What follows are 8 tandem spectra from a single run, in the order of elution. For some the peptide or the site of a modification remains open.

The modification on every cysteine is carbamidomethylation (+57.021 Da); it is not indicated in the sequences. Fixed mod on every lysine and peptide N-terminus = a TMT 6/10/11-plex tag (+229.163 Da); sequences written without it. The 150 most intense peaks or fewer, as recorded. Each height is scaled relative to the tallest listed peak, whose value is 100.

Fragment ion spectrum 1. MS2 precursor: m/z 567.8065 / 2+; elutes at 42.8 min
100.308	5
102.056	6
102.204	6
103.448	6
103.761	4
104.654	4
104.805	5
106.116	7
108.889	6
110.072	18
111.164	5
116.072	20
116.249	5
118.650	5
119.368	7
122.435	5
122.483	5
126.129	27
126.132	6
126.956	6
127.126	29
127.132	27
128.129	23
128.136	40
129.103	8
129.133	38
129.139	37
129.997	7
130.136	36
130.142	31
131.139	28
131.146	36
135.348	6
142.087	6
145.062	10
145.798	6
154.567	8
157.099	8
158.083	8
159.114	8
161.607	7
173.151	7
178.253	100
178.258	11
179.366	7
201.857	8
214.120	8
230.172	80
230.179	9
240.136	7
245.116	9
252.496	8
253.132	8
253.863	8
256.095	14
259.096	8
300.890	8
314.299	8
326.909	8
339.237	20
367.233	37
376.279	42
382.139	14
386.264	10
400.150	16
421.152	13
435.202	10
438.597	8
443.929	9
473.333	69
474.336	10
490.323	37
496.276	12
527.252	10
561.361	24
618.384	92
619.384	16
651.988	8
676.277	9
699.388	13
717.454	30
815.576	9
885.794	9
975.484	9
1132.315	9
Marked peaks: no ion series assigned
Interpretation: no peptide assigned

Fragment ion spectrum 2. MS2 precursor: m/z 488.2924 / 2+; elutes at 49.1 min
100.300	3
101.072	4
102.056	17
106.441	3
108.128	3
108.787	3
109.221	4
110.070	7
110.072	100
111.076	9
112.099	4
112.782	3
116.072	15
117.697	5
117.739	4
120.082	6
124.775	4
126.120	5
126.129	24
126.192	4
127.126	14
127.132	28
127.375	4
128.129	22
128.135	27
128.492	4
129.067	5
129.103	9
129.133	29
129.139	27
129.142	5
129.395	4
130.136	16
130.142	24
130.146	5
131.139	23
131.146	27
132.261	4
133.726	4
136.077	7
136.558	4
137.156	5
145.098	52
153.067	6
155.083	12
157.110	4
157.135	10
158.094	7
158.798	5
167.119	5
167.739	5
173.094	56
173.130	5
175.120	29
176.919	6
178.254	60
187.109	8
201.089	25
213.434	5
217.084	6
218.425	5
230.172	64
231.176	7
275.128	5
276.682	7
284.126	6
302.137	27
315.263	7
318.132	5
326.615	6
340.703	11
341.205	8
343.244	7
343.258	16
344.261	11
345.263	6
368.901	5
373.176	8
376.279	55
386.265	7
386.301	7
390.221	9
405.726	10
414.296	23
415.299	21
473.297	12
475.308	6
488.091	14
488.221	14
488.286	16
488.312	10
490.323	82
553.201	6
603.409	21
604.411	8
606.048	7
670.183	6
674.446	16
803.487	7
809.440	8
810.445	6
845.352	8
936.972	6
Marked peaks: no ion series assigned
Interpretation: no confident match

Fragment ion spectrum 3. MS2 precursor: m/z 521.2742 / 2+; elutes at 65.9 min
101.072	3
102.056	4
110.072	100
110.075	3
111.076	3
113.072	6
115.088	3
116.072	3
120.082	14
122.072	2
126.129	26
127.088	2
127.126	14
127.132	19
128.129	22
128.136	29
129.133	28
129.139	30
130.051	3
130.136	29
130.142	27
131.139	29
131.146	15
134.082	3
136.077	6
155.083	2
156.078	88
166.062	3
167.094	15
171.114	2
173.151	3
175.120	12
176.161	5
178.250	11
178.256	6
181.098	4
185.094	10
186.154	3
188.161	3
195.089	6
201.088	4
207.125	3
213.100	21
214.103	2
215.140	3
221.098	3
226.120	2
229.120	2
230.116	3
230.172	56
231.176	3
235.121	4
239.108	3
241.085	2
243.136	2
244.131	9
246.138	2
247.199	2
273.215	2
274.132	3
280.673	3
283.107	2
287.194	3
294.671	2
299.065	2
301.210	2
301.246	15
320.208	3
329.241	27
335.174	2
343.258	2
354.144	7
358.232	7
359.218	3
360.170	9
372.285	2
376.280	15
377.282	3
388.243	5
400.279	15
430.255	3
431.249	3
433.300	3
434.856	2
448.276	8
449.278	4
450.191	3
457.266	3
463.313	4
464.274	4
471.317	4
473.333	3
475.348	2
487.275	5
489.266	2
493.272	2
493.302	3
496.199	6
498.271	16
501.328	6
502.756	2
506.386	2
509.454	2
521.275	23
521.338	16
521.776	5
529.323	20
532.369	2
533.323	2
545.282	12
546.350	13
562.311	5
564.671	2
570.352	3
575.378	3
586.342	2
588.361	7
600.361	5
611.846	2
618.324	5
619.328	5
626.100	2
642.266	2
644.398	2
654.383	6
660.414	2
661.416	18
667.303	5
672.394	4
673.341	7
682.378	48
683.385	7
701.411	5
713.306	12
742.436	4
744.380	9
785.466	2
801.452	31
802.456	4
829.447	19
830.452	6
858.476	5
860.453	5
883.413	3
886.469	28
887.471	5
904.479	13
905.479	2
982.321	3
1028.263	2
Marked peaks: no ion series assigned
Interpretation: none found

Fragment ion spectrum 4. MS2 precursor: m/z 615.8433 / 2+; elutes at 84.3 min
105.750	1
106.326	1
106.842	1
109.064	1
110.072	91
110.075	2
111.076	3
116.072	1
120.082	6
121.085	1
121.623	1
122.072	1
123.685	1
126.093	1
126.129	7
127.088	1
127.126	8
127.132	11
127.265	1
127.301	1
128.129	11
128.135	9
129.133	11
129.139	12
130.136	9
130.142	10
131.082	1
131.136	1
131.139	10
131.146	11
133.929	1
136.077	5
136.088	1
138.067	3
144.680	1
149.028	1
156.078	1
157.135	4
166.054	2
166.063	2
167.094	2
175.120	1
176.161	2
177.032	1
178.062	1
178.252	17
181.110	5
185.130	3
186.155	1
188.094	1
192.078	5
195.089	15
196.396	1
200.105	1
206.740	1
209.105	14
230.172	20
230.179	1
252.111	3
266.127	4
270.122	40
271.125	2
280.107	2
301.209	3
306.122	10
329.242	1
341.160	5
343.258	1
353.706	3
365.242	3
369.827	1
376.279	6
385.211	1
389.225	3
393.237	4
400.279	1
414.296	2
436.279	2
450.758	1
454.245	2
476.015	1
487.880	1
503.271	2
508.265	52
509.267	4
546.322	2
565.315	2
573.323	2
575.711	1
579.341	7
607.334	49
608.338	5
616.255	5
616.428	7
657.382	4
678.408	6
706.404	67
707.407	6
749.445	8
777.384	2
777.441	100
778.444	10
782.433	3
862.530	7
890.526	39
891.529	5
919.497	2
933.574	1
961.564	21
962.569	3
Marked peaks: no ion series assigned
Interpretation: no peptide assigned

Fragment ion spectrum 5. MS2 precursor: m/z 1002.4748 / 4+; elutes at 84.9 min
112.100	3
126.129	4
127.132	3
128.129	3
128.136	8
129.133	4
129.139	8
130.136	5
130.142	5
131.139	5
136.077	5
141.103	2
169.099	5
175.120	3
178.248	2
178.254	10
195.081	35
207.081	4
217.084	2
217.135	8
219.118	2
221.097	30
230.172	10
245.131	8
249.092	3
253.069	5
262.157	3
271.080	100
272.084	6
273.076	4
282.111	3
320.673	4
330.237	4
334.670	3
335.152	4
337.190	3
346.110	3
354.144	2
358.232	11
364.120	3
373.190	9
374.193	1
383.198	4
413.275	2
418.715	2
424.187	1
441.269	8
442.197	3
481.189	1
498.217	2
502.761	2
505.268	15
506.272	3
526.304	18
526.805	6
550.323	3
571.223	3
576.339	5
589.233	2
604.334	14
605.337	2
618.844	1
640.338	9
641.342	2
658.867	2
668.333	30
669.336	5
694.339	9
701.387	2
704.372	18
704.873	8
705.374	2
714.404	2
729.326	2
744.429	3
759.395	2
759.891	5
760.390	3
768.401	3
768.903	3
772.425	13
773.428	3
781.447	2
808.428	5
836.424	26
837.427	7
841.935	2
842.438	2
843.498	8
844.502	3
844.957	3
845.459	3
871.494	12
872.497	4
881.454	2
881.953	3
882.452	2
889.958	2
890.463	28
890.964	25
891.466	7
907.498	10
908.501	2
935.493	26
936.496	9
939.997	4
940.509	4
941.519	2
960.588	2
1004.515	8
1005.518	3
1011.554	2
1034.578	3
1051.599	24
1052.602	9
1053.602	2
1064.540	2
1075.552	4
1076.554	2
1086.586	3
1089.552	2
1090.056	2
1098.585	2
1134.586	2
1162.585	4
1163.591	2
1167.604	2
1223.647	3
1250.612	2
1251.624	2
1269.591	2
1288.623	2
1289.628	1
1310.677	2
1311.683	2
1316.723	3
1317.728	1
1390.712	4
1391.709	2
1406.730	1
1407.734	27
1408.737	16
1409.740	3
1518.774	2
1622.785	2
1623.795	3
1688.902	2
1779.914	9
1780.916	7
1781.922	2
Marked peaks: no ion series assigned
Interpretation: no confident match

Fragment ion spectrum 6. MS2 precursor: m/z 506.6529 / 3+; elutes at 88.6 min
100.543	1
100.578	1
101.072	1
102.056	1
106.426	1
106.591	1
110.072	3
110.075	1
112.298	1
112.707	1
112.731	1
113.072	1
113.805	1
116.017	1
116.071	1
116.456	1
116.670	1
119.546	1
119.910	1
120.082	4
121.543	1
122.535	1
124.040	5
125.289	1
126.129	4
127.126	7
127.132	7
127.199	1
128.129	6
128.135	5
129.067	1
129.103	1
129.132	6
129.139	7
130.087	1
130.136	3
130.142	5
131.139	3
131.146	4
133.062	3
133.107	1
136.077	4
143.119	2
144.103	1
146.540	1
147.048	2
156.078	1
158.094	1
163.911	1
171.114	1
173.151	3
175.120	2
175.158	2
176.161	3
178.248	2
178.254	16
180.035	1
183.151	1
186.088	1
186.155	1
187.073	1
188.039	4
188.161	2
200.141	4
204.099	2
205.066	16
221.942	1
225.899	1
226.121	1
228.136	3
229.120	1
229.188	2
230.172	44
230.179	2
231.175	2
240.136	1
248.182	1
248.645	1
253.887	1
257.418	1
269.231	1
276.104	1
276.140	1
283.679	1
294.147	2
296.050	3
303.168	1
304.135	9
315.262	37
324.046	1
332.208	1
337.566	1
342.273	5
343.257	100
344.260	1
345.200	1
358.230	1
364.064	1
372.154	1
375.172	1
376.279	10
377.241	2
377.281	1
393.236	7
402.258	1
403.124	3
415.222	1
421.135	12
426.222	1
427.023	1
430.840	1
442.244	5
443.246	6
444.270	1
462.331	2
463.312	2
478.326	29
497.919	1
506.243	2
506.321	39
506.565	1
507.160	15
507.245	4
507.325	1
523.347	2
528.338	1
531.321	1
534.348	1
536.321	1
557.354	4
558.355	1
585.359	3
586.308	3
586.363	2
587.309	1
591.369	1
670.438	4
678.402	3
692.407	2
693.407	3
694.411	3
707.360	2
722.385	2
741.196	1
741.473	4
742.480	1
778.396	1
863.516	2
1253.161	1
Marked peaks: 376.28 -> y1 +K | 463.31 -> y2 +S | 534.35 -> y3 +A | 591.37 -> y4 +G | 678.40 -> y5 +S | 345.20 -> b1 +D | 444.27 -> b2 +V | 557.35 -> b3 +I | 670.44 -> b4 +I | 741.47 -> b5 +A | 230.17 -> whole tag | 126.13 -> reporter ion | 127.13 -> reporter ion | 127.13 -> reporter ion | 128.13 -> reporter ion | 128.14 -> reporter ion | 129.13 -> reporter ion | 129.14 -> reporter ion | 130.14 -> reporter ion | 130.14 -> reporter ion | 131.14 -> reporter ion | 131.15 -> reporter ion | 231.18 -> whole tag 13C | 377.28 -> y1 13C | 558.36 -> b3 13C | 742.48 -> b5 13C
Interpretation: DVIIAVSGASK
How sure: strong, 90%
Lower-ranked matches: nothing close
Modifications: only the fixed ones | Calculated monoisotopic mass: 1516.9230 Da | Matched intensity: 23% | Cleavages seen: 10 of 10 | Protein: Transcriptional regulator, AbrB family (Dhaf_0133, B8FZB9) | Residues the ladder does not order: none

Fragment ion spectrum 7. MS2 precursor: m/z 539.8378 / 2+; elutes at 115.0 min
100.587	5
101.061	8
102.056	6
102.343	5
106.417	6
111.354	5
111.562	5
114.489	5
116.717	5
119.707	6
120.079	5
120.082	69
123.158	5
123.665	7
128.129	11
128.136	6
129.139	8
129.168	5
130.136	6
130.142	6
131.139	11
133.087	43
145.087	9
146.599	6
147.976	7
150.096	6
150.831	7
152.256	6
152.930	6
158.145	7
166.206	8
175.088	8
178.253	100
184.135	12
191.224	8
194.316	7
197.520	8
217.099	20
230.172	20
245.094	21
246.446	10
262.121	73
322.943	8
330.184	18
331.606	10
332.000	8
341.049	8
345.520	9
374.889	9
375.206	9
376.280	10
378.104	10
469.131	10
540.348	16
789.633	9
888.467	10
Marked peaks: no ion series assigned
Interpretation: no reliable match

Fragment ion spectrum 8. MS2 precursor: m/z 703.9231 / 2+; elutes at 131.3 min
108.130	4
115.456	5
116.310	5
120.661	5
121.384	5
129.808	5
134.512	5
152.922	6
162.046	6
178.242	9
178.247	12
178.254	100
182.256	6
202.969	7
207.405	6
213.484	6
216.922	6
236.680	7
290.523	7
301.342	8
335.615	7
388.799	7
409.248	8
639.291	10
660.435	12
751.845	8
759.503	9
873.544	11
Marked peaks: no ion series assigned
Interpretation: no confident match

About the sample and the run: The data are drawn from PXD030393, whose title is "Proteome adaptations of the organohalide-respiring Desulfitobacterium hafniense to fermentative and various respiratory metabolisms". Source species: Desulfitobacterium hafniense DCB-2. Sample details: strain: DCB-2; material: cells; extract: OFF-Gel peptide fraction; fraction: 04. Enzyme used for proteolysis: trypsin. Instrument: Orbitrap Fusion Lumos (fragmentation by HCD).